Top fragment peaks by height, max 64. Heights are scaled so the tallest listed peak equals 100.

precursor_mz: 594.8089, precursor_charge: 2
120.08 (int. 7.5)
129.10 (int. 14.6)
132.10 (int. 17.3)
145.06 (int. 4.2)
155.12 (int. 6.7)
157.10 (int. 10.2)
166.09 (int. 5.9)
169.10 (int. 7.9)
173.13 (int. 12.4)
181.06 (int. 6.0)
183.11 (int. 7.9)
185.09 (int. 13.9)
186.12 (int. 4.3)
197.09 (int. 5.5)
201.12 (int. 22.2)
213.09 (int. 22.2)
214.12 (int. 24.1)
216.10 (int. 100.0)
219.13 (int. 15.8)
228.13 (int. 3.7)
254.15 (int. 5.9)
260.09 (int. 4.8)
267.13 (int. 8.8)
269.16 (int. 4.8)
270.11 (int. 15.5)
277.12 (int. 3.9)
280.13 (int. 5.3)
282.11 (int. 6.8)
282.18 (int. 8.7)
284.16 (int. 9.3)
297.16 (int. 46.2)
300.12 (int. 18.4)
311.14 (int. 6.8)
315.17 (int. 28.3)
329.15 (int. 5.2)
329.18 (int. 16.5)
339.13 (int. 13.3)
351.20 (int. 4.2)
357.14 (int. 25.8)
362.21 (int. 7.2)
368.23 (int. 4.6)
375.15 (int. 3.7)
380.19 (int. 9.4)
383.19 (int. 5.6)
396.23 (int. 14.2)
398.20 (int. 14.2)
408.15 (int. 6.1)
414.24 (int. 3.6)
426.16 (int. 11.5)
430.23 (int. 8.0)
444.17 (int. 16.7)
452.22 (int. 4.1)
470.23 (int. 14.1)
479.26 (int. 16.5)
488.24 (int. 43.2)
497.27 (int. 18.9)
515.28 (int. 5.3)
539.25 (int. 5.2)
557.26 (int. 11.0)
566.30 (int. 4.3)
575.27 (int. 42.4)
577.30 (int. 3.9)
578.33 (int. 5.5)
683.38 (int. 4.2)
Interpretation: VNTVTVSPDGSL
Certainty: 0.99
Competing matches: none close
Elemental formula: C50H85N13O20
Monoisotopic mass: 1187.6034 Da
Precursor error: -0.1 ppm
Intensity explained: 48%
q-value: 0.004
Protein match: Small ribosomal subunit protein RACK1 (rack-1, Q21215)
Protein positions: 201-212
Species: Caenorhabditis elegans
Neutral mass: 1187.603 Da
Residues whose order the peaks leave open: V1-N2, P8-G10
Fragment matches: 132.10 y1; 219.13 y2; 488.24 y5; 575.27 y6; 214.12 b2; 315.17 b3; 414.24 b4; 515.28 b5; 201.12 y2-H2O; 470.23 y5-H2O; 557.26 y6-H2O; 197.09 b2-NH3; 297.16 b3-H2O; 396.23 b4-H2O; 497.27 b5-H2O; 683.38 b7-H2O; 186.12 a2; 260.09 DGS internal; 270.11 PDG internal; 282.11 SPD-H2O internal; 284.16 VSP internal; 300.12 SPD internal; 357.14 SPDG internal

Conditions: Sampled organism(s): Caenorhabditis elegans. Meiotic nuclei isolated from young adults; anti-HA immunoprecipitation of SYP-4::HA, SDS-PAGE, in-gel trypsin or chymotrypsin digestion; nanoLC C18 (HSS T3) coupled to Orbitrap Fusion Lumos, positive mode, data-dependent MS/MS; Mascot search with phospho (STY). Sample conditions: strain: syp-4::ha(ie29); gfp::cosa-1(meIs8); genotype: HA-tagged SYP-4, GFP-tagged COSA-1; material: meiotic nuclei from germline; time: young adult (48 hours after L1); medium: peptone-enriched nematode growth medium with E. coli OP50; treatment: bait: anti-HA antibody (SYP-4::HA); extract: anti-HA immunoprecipitation, in-gel digestion. The digest was prepared with chymotrypsin.